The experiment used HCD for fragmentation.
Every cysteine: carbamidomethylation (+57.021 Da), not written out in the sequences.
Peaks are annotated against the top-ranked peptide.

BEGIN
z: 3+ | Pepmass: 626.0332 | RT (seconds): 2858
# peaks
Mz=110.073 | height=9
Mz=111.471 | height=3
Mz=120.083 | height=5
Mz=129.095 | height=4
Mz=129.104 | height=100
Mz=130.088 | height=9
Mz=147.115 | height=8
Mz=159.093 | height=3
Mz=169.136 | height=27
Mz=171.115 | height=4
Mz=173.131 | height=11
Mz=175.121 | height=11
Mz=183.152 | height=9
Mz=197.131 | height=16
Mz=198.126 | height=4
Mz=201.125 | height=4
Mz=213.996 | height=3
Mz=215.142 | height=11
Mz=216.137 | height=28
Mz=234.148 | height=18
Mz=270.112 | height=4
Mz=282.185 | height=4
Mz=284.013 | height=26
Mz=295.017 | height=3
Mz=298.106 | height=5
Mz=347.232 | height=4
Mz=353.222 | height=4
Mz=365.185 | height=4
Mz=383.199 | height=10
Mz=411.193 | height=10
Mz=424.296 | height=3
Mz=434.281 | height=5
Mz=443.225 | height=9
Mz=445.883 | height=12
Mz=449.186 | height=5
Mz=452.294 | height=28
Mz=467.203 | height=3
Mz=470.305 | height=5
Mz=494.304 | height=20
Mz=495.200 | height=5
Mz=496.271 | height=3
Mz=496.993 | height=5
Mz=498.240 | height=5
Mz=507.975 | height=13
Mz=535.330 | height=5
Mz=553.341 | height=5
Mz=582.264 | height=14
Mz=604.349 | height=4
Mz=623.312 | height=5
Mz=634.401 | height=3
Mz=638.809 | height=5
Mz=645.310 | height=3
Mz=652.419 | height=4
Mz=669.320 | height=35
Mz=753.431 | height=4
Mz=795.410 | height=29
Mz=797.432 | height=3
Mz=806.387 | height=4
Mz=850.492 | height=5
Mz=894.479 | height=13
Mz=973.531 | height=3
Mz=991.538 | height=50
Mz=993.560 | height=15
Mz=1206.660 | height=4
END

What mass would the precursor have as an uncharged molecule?
1875.078 Da [(m/z − 1.00728) × 3].

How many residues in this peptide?
Length: 16 residues.

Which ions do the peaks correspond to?
120.083 -> Imm-F, 129.104 -> y1-H2O, 130.088 -> y1-NH3, 147.115 -> y1, 159.093 -> Imm-W, 216.137 -> y2-H2O, 234.148 -> y2, 347.232 -> y3, 434.281 -> b8-H2O++, 449.186 -> WDF internal, 494.304 -> y4, 496.271 -> y8++, 498.240 -> PVWD internal, 645.310 -> PVWDF internal, 652.419 -> b6-H2O, 753.431 -> y13++, 795.410 -> y6, 894.479 -> y7, 973.531 -> y8-H2O, 991.538 -> y8, 1206.660 -> y10

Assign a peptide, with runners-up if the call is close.
KNKVTVSKPVWDFLSK (confidence 0.99)

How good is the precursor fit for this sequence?
The computed m/z is 626.0279; the error is therefore +8.5 ppm.